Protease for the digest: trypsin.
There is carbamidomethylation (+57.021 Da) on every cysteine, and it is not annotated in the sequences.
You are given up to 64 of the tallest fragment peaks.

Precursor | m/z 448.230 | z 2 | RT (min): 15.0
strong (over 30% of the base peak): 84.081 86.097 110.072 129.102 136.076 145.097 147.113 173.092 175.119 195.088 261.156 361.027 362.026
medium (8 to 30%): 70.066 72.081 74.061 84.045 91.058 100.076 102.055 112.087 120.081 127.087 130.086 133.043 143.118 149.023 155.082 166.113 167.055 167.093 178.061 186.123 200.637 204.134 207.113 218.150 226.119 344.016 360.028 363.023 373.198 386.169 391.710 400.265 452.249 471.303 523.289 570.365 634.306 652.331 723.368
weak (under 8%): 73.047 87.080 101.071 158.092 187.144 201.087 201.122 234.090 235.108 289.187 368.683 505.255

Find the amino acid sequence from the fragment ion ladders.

A precursor at m/z 448.230 with charge 2+ means a neutral mass of 894.445 Da.

y ions in order from the C-terminus, measured from water plus a proton (19.018):
y1 147.113: +128.095 = K
y2 218.150: +71.037 = A
y3 289.187: +71.037 = A
y4 452.249: +163.062 = Y
y5 523.289: +71.040 = A
y6 652.331: +129.042 = E
y7 723.368: +71.037 = A
Remaining mass between the last y ion and MH+: 172.08 = a gap consistent with A + T

Putting the steps together: (172.08 Da)AEAYAAK. This is not a full sequence.

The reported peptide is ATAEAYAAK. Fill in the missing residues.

The gap of 172.08 is AT, calculated 172.085.
Its calculated mass is 894.445 Da, and the precursor gives 894.445.

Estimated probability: 99%
Fragment annotation:
147.113	y1
218.150	y2
289.187	y3
452.249	y4
523.289	y5
652.331	y6
723.368	y7
173.092	b2
129.102	y1-H2O
130.086	y1-NH3
201.122	y2-NH3
155.082	b2-H2O
226.119	b3-H2O
145.097	a2
74.061	immonium T
84.045	immonium E-H2O
84.081	immonium K-NH3
102.055	immonium E
136.076	immonium Y